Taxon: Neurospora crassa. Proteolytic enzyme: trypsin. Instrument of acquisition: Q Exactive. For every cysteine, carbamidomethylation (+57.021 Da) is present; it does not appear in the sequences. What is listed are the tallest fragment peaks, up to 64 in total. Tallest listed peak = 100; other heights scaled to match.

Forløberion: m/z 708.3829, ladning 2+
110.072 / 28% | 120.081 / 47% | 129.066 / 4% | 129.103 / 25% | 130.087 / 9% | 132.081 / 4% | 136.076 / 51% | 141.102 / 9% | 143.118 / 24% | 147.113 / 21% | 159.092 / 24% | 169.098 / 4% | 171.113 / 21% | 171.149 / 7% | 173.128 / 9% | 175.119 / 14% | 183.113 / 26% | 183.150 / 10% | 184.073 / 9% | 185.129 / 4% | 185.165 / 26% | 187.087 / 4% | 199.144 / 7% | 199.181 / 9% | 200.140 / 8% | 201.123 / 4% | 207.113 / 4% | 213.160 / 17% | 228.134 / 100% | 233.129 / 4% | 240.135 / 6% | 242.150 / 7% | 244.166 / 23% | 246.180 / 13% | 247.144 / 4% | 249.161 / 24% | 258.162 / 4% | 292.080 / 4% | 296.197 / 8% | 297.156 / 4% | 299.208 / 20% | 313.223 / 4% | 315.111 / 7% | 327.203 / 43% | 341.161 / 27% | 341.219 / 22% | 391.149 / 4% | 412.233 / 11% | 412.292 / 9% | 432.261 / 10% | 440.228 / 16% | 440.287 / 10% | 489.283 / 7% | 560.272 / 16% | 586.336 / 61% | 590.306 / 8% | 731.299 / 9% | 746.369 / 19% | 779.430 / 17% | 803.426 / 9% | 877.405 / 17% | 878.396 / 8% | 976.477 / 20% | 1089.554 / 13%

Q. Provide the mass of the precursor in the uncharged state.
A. Applying (m/z − 1.00728) × 2 yields 1414.751 Da.

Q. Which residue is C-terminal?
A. Lysine (K).

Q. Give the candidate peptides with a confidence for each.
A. GAVVIVMCPGWVK
Est. probability: 99%

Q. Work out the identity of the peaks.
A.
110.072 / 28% [unassigned] | 120.081 / 47% [unassigned] | 129.066 / 4% [b2] | 129.103 / 25% [y1-18] | 130.087 / 9% [y1-17] | 132.081 / 4% [unassigned] | 136.076 / 51% [unassigned] | 141.102 / 9% [unassigned] | 143.118 / 24% [unassigned] | 147.113 / 21% [y1] | 159.092 / 24% [immonium W] | 169.098 / 4% [unassigned] | 171.113 / 21% [unassigned] | 171.149 / 7% [unassigned] | 173.128 / 9% [unassigned] | 175.119 / 14% [unassigned] | 183.113 / 26% [unassigned] | 183.150 / 10% [unassigned] | 184.073 / 9% [unassigned] | 185.129 / 4% [unassigned] | 185.165 / 26% [unassigned] | 187.087 / 4% [unassigned] | 199.144 / 7% [unassigned] | 199.181 / 9% [unassigned] | 200.140 / 8% [a3] | 201.123 / 4% [unassigned] | 207.113 / 4% [unassigned] | 213.160 / 17% [unassigned] | 228.134 / 100% [b3] | 233.129 / 4% [unassigned] | 240.135 / 6% [unassigned] | 242.150 / 7% [unassigned] | 244.166 / 23% [unassigned] | 246.180 / 13% [y2] | 247.144 / 4% [unassigned] | 249.161 / 24% [unassigned] | 258.162 / 4% [unassigned] | 292.080 / 4% [unassigned] | 296.197 / 8% [unassigned] | 297.156 / 4% [unassigned] | 299.208 / 20% [a4] | 313.223 / 4% [unassigned] | 315.111 / 7% [int. CPG] | 327.203 / 43% [b4] | 341.161 / 27% [int. PGW] | 341.219 / 22% [unassigned] | 391.149 / 4% [int. VMC] | 412.233 / 11% [unassigned] | 412.292 / 9% [a5] | 432.261 / 10% [y3] | 440.228 / 16% [int. PGWV] | 440.287 / 10% [b5] | 489.283 / 7% [y4] | 560.272 / 16% [unassigned] | 586.336 / 61% [y5] | 590.306 / 8% [unassigned] | 731.299 / 9% [unassigned] | 746.369 / 19% [y6] | 779.430 / 17% [unassigned] | 803.426 / 9% [unassigned] | 877.405 / 17% [y7] | 878.396 / 8% [unassigned] | 976.477 / 20% [y8] | 1089.554 / 13% [y9]

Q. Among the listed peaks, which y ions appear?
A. y1, y2, y3, y4, y5, y6, y7, y8 and y9.

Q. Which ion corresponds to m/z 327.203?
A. m/z 327.203 is due to b4, that is, the first 4 residues (GAVV), charge 1+.